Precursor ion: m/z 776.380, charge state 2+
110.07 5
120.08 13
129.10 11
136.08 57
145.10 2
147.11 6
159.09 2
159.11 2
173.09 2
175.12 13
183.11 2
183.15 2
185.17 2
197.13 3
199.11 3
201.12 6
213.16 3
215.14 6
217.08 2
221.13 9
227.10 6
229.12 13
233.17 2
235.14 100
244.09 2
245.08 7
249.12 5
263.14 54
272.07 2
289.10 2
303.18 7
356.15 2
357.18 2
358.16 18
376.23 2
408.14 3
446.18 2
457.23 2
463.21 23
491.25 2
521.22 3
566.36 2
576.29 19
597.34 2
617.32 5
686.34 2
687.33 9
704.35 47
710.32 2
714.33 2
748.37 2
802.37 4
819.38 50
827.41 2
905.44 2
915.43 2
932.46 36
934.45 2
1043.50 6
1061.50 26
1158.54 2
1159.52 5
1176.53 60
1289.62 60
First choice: YVIDELDQLC[+57.0215]QR 0.99
Formula: C66H106N18O23S
Calculated mass: 1550.7399 Da
Cleavages seen: 10 of 11
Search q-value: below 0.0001
Residues whose order the peaks leave open: Y1-V2
Interpreted peaks: 136.08 is immonium Y | 175.12 is y1 | 185.17 is internal VI-CO | 201.12 is internal ID-CO | 213.16 is internal VI | 217.08 is internal DE-CO | 229.12 is internal ID | 235.14 is a2 | 244.09 is internal DQ | 245.08 is internal DE | 263.14 is b2 | 289.10 is internal C[+57.0215]Q | 303.18 is y2 | 357.18 is internal LDQ | 358.16 is internal IDE | 376.23 is b3 | 446.18 is y3-NH3 | 463.21 is y3 | 491.25 is b4 | 576.29 is y4 | 687.33 is y5-NH3 | 704.35 is y5 | 819.38 is y6 | 915.43 is y7-NH3 | 932.46 is y7 | 1043.50 is y8-H2O | 1061.50 is y8 | 1176.53 is y9 | 1289.62 is y10

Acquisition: Digest: trypsin. Instrument: Q Exactive HF, HCD.